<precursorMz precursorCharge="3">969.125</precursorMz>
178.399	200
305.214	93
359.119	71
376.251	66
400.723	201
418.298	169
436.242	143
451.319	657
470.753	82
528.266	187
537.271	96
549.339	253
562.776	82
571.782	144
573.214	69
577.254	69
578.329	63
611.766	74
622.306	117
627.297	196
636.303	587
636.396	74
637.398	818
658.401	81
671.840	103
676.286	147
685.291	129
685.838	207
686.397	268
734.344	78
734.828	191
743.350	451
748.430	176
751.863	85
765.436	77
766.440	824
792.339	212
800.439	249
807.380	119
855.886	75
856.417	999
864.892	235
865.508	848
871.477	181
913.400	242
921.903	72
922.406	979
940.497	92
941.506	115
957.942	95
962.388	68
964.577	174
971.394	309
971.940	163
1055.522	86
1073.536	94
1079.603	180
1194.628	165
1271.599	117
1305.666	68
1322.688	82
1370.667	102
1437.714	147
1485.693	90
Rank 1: [TMTpro]-LMHNAS[Phospho]DSEVDQDDVVEWK[TMTpro] (moderate, 80%) or [TMTpro]-LMHNASDS[Phospho]EVDQDDVVEWK[TMTpro] (very weak, 15%)
From protein: Activity-dependent neuroprotector homeobox protein (ADNP, Q9H2P0)
Location: 948-966
Protein's organism: Homo sapiens
Labelled peaks for the first candidate: y1 451.319 | y2 637.398 | y3 766.440 | y4 865.508 | y5 964.577 | y6 1079.603 | y7 1194.628 | y8 1322.688 | y9 1437.714 | b1 418.298 | b2 549.339 | b3 686.397 | b4 800.439 | b4^2+ 400.723 | b5 871.477 | b5^2+ 436.242 | b7^2+ 577.254 | b9^2+ 685.291 | b10^2+ 734.828 | b11^2+ 792.339 | b14^2+ 971.394 | y3-H2O 748.430 | y8-NH3 1305.666 | b6-H3PO4 940.497 | b6-H3PO4^2+ 470.753 | b7-H3PO4 1055.522 | b7-H3PO4^2+ 528.266 | b8-H3PO4^2+ 571.782 | b8-H2O^2+ 611.766 | b9-H3PO4 1271.599 | b9-H3PO4^2+ 636.303 | b9-H2O^2+ 676.286 | b10-H3PO4 1370.667 | b10-H3PO4^2+ 685.838 | b11-H3PO4 1485.693 | b11-H3PO4^2+ 743.350 | b12-H3PO4^2+ 807.380 | b13-H3PO4^2+ 864.892 | b14-H3PO4^2+ 922.406 | b14-H2O^2+ 962.388 | b15-H3PO4^2+ 971.940 | a3 658.401 | DQD internal 359.119 | tag ion 305.214

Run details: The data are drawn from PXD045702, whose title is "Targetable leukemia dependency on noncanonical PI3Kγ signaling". Taxonomy: Homo sapiens. Proteolysis was carried out with trypsin. Peptides were fragmented with HCD and the spectra were recorded on Orbitrap Fusion Lumos.